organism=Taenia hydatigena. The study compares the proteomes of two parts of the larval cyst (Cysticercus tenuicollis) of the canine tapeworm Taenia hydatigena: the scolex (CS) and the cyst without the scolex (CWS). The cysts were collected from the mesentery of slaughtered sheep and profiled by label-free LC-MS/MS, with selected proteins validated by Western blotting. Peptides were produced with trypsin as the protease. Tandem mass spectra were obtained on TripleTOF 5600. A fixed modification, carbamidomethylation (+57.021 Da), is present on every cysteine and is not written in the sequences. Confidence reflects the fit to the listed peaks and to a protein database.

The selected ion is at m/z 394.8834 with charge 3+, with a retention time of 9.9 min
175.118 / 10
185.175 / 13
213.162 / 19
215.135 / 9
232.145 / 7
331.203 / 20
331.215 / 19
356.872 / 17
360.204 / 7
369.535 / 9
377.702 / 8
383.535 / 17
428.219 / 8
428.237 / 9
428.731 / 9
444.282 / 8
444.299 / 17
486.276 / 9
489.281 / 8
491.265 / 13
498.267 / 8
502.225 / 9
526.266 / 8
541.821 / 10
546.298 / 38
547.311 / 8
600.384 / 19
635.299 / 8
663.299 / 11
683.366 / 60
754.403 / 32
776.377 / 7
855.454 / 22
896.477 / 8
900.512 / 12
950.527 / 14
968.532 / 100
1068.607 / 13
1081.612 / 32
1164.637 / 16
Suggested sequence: NPAYHGVIVGR
ID confidence: high
PTMs: none
Chemical formula: C53H83N17O14
Monoisotopic mass: 1181.6305 Da
Explained intensity: 18%
Bond coverage: 8 of 10
Precursor neutral mass: 1181.628 Da
Annotation: y1 at 175.12; y2 at 232.15; y3 at 331.20; y4 at 444.30; y6 at 600.38; y8 at 900.51; y9^2+ at 486.28; y10 at 1068.61; y10^3+ at 356.87